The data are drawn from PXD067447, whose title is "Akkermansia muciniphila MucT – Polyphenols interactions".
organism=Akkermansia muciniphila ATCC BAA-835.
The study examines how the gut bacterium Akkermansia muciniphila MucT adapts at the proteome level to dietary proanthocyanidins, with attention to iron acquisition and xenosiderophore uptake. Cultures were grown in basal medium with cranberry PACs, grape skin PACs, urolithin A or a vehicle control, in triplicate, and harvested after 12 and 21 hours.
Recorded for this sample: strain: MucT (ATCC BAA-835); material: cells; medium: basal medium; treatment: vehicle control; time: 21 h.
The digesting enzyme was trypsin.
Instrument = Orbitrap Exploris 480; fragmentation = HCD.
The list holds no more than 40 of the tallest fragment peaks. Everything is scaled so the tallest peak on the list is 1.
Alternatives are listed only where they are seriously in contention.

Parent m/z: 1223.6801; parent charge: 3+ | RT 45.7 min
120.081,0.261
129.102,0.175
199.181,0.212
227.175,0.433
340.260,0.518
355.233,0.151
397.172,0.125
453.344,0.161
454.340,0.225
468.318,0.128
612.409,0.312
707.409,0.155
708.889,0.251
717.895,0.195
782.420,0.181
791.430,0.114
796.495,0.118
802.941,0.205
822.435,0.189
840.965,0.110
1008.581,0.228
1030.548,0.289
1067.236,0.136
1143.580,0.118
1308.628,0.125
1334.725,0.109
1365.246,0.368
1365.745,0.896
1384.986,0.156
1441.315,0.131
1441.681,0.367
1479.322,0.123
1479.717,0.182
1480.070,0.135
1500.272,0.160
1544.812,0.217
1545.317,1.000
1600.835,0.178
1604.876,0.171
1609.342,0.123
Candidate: LILIQPFDPSTVHDIGRAINESKLNLNPLVEGR
How sure: 60%
Ion assignments: imm F 120.081 | a2 199.181 | b2 227.175 | b3 340.260 | internal LIQ 355.233 | b4 453.344 | internal ILIQ 468.318 | y25^2+ 1365.246 | y25^2+ M+1 1365.745 | y28^2+ 1544.812